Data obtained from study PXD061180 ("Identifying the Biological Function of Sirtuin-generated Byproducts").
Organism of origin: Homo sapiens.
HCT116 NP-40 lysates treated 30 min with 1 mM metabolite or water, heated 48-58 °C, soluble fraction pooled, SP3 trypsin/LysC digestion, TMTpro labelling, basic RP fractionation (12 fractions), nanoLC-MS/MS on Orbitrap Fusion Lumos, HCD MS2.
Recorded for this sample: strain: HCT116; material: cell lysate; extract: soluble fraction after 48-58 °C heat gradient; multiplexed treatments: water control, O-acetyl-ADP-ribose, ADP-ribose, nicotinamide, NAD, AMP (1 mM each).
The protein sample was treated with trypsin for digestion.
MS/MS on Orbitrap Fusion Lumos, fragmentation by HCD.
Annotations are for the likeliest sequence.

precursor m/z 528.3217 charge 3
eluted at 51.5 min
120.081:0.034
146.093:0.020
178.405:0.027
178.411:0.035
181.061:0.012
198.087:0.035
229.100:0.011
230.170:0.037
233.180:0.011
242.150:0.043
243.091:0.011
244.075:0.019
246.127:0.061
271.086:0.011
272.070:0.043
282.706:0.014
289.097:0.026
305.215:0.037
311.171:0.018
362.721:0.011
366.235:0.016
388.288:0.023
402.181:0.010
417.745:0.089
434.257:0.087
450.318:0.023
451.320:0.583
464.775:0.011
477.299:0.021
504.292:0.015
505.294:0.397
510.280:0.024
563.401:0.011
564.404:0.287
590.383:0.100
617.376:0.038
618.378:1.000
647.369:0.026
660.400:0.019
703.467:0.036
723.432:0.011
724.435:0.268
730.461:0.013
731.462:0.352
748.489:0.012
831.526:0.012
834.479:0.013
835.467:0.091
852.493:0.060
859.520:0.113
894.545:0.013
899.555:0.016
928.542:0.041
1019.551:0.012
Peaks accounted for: y(1) = 451.320, y(2) = 564.404, y(2)++ = 282.706, y(3) = 724.435, y(3)++ = 362.721, y(4) = 852.493, b(1) = 434.257, b(2) = 505.294, b(3) = 618.378, b(4) = 731.462, b(5) = 859.520, b(6) = 1019.551, y(4)-H2O = 834.479, y(4)-NH3 = 835.467, a(2) = 477.299, a(3) = 590.383, a(4) = 703.467, a(5) = 831.526, internal-IQ = 242.150, internal-QC(+57.02) = 289.097, internal-IQC(+57.02) = 402.181, cleaved tag = 305.215
Peptide matches:
- (+304.21)-EALIQC(+57.02)LK(+304.21) [99%]
Modifications: a TMTpro tag on the N-terminus, carbamidomethylation on C6 and a TMTpro tag on K8 | Formula: C58[13C]14H125N13[15N]4O19S | Monoisotopic mass: 1581.9409 Da | Explained intensity: 82% | Protein's organism: Homo sapiens | Observed mass: 1581.943 Da